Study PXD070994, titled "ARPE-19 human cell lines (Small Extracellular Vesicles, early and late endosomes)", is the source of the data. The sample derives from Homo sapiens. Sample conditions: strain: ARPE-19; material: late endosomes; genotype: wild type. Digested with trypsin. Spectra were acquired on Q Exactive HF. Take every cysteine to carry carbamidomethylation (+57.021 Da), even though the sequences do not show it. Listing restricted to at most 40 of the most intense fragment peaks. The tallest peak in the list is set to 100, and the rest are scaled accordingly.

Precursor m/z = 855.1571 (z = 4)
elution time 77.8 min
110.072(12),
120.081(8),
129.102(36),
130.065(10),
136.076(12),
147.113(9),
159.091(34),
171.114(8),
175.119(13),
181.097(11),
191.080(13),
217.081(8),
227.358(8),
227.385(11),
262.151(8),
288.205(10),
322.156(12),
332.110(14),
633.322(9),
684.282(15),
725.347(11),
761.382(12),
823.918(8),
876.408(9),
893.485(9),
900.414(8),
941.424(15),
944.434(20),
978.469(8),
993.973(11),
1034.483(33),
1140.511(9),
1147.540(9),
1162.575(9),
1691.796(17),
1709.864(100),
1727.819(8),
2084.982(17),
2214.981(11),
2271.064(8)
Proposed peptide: KEPPDSATDPTSPQPHNWVWLGTDQEELSR
P(correct): 90%
Formula: C149H221N41O52; Precursor mass error: +2.4 ppm; Intensity explained: 33%; Protein: Transmembrane protein 132A (TMEM132A, Q24JP5); Species: Homo sapiens
Peak identities:
110.072(12) = imm. H,
120.081(8) = unknown,
129.102(36) = unknown,
130.065(10) = unknown,
136.076(12) = unknown,
147.113(9) = unknown,
159.091(34) = imm. W,
171.114(8) = unknown,
175.119(13) = y1,
181.097(11) = unknown,
191.080(13) = unknown,
217.081(8) = unknown,
227.358(8) = unknown,
227.385(11) = unknown,
262.151(8) = y2,
288.205(10) = unknown,
322.156(12) = unknown,
332.110(14) = unknown,
633.322(9) = y5,
684.282(15) = unknown,
725.347(11) = b7,
761.382(12) = y6,
823.918(8) = unknown,
876.408(9) = y7,
893.485(9) = unknown,
900.414(8) = b17^2,
941.424(15) = b9,
944.434(20) = unknown,
978.469(8) = unknown,
993.973(11) = unknown,
1034.483(33) = y9,
1140.511(9) = unknown,
1147.540(9) = y10,
1162.575(9) = unknown,
1691.796(17) = unknown,
1709.864(100) = unknown,
1727.819(8) = unknown,
2084.982(17) = b19,
2214.981(11) = unknown,
2271.064(8) = b20